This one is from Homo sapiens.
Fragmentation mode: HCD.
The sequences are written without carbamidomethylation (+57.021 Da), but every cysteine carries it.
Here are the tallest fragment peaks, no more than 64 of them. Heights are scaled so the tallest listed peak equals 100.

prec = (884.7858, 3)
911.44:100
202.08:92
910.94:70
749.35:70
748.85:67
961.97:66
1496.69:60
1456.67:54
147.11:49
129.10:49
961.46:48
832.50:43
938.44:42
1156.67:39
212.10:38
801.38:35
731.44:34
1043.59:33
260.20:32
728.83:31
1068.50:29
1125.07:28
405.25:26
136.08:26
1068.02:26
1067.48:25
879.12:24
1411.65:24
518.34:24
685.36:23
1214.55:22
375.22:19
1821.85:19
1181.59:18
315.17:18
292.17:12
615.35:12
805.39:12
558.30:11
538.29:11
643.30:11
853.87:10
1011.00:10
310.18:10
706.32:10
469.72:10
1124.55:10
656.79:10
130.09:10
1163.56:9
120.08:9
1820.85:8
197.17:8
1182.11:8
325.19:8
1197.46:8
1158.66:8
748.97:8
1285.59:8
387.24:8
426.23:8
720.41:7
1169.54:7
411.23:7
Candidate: KYILNVTPNLPNAFEHGGEFTYK
Probability correct: 99%
Mods: none | Formula: C124H182N30O35 | Theoretical neutral mass: 2651.3384 Da | Bond coverage: 17 of 22 | Protein's organism: Homo sapiens | Measured neutral mass: 2651.336 Da | Residues the ladder does not order: K1-Y2, P8-N9, P11-N12, G17-E19
Assigned peaks: 120.08 (imm F) | 129.10 (y1-H2O) | 130.09 (y1-NH3) | 136.08 (imm Y) | 147.11 (y1) | 212.10 (PN internal) | 292.17 (b2) | 310.18 (y2) | 315.17 (NVT internal) | 325.19 (PNL internal) | 387.24 (b3-H2O) | 405.25 (b3) | 411.23 (y3) | 469.72 (y8(2+)) | 518.34 (b4) | 558.30 (y4) | 615.35 (b5-NH3) | 643.30 (y11(2+)) | 731.44 (b6) | 748.85 (y13(2+)) | 749.35 (y13(2+) iso1) | 801.38 (y7) | 805.39 (y14(2+)) | 832.50 (b7) | 879.12 (parent-NH3(3+)) | 910.94 (y16(2+)) | 911.44 (y16(2+) iso1) | 938.44 (y8) | 961.46 (y17(2+)) | 961.97 (y17(2+) iso1) | 1011.00 (y18(2+)) | 1043.59 (b9) | 1067.48 (y9) | 1068.02 (y19(2+)) | 1124.55 (y20(2+)) | 1156.67 (b10) | 1163.56 (b21-NH3(2+)) | 1214.55 (y10) | 1285.59 (y11) | 1496.69 (y13) | 1820.85 (y16)